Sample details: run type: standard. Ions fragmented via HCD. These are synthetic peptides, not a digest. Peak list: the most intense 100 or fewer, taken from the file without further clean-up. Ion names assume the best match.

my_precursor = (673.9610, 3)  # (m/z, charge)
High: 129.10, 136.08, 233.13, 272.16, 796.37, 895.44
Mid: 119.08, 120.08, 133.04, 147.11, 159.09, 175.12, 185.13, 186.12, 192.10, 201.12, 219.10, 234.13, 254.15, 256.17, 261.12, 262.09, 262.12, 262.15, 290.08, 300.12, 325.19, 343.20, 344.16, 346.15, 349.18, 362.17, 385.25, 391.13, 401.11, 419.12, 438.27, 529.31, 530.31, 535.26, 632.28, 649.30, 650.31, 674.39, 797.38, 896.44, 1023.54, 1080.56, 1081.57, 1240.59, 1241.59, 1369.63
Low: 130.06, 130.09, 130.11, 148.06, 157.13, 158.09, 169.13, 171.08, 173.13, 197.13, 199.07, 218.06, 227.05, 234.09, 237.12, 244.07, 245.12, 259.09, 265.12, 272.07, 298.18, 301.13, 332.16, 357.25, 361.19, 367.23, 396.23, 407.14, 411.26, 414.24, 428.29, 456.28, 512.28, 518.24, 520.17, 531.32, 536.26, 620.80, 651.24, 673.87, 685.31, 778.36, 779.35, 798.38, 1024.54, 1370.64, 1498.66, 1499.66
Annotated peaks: y1 (175.12), y2 (262.15), y3 (349.18), y4 (535.26), y5 (649.30), y6 (796.37), y7 (895.44), y8 (1023.54), y9 (1080.56), y10 (1240.59), y10 2+ (620.80), y11 (1369.63), y12 (1498.66), b2 (261.12), b3 (362.17), y1-NH3 (158.09), y2-NH3 (245.12), y3-NH3 (332.16), y4-NH3 (518.24), y5-NH3 (632.28), y6-H2O (778.36), y6-NH3 (779.35), b3-H2O (344.16), a2 (233.13), int GK (186.12), int C[+57.0215]G (218.06), int TC[+57.0215]-CO (234.09), int YT-CO (237.12), int TC[+57.0215]-H2O (244.07), int EE (259.09), int TC[+57.0215] (262.09), int FN (262.12), int YT (265.12), int C[+57.0215]E-H2O (272.07), int C[+57.0215]E (290.08), int NW (301.13), int C[+57.0215]GK (346.15), int TC[+57.0215]E (391.13), int C[+57.0215]EE-H2O (401.11), int C[+57.0215]EE (419.12), int TC[+57.0215]EE (520.17), imm. F (120.08), imm. C(cam) (133.04), imm. Y (136.08), imm. W (159.09), a2 M+1 (234.13), y4 M+1 (536.26), y5 M+1 (650.31), y6 M+1 (797.38), y6 M+2 (798.38), y7 M+1 (896.44), y8 M+1 (1024.54), y9 M+1 (1081.57), y10 M+1 (1241.59), y11 M+1 (1370.64), y12 M+1 (1499.66)
Ranked matches:
* PYTC[+57.0215]EEC[+57.0215]GKVFNWSSR - near certain
PTMs: carbamidomethylation on C4 and carbamidomethylation on C7; Elemental formula: C87H126N24O28S2; Calculated monoisotopic mass: 2018.8615 Da; Precursor error: -0.2 ppm; Cleavages seen: 14 of 15; Measured neutral mass: 2018.861 Da